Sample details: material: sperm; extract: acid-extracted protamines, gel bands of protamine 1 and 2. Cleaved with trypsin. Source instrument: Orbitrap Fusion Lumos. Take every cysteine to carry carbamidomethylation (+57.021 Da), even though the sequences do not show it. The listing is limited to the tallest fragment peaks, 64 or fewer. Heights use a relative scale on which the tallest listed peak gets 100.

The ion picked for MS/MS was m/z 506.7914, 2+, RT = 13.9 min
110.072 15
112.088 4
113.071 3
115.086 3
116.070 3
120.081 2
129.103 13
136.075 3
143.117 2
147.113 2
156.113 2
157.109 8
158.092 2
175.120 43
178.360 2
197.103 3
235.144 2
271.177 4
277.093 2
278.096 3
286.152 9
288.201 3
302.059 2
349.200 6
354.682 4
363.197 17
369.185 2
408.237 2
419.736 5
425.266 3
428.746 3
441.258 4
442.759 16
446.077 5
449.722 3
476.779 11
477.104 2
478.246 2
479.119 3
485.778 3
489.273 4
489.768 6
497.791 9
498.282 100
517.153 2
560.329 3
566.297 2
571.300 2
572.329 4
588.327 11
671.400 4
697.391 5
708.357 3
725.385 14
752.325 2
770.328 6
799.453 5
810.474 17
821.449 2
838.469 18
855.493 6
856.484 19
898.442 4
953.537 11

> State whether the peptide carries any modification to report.
No, nothing to report.

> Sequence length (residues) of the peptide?
Its length is 8 residues.

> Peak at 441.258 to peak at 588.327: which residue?
The difference is 147.069, which corresponds to phenylalanine (F), residue mass 147.068.

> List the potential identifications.
RGQVFHLR
Est. probability: 99%
Next best: none in contention

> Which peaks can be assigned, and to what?
498.282 is parent-17^2 | 175.120 is y1 | 856.484 is y7 | 838.469 is b7 | 363.197 is b6^2 | 810.474 is a7 | 110.072 is immonium H | 725.385 is b6 | 588.327 is b5 | 286.152 is b5-17^2 | 497.791 is parent-18^2 | 157.109 is y1-18 | 419.736 is b7^2 | 697.391 is a6 | 799.453 is y6 | 572.329 is y4 | 112.088 is immonium R-17 | 671.400 is y5 | 354.682 is b6-17^2 | 441.258 is b4 | 271.177 is y2-17 | 428.746 is y7^2 | 708.357 is b6-17 | 425.266 is y3 | 288.201 is y2 | 560.329 is a5 | 197.103 is b2-17 | 571.300 is b5-17 | 408.237 is y3-17 | 120.081 is immonium F | 158.092 is y1-17 | 821.449 is b7-17

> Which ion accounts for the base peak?
The signal at m/z 498.282 corresponds to parent-17^2, namely the whole peptide after loss of ammonia.

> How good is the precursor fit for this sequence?
Error -4.3 ppm vs. calculated m/z 506.7936.

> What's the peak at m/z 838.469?
m/z 838.469 is due to b7, that is, the first 7 residues (RGQVFHL), charge 1+.